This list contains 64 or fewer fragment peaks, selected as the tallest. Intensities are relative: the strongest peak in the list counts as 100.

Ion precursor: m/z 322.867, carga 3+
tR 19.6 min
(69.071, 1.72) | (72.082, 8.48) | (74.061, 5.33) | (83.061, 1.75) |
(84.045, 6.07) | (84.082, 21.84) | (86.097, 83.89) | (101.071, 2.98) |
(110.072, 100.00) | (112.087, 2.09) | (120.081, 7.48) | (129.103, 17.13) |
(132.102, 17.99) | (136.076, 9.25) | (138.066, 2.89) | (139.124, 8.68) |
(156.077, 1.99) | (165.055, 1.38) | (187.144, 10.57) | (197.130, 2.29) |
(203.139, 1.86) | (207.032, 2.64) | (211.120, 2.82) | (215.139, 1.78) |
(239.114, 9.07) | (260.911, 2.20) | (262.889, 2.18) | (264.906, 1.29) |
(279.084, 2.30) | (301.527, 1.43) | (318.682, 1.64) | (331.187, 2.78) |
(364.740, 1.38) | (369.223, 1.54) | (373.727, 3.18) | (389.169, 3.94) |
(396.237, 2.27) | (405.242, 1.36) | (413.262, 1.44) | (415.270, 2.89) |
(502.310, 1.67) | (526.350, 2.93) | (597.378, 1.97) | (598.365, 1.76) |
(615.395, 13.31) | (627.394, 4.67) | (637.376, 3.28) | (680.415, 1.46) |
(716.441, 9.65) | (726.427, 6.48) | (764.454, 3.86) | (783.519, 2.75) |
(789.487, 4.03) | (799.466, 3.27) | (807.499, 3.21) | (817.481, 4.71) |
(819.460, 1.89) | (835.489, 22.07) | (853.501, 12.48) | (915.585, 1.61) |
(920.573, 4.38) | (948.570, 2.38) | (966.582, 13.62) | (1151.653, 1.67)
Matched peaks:
| m/z | ion |
|---|---|
| 74.061 | imm(T) |
| 84.045 | imm(Q-NH3) |
| 84.082 | imm(K-NH3) |
| 86.097 | imm(L/I) |
| 101.071 | imm(Q) |
| 110.072 | imm(H) |
| 112.087 | imm(R-NH3) |
| 132.102 | y1 |
| 187.144 | int(TL-CO) |
| 197.130 | int(TL-H2O) |
| 203.139 | y2 |
| 211.120 | a2 |
| 215.139 | int(TL) |
| 239.114 | b2 |
| 318.682 | b5++ |
| 364.740 | y6++ |
| 373.727 | b6-H2O++ |
| 413.262 | int(QRK) |
| 415.270 | y7++ |
| 526.350 | int(LQRK) |
| 598.365 | y5-NH3 |
| 615.395 | y5 |
| 764.454 | b6 |
| 807.499 | a7 |
| 817.481 | b7-H2O |
| 835.489 | b7 |
| 966.582 | parent |
Interpretation: HTLQRKAL
Confidence: confident, 99%
Bonds covered: 6 of 7
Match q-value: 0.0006
Source protein: Coiled-coil domain-containing protein 142 (CCDC142, Q17RM4)
Position in protein: 213-220

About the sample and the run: This sample is of Homo sapiens origin. The spectra come from peptides that were not subjected to protease digestion. The peptides were measured on orbitrap.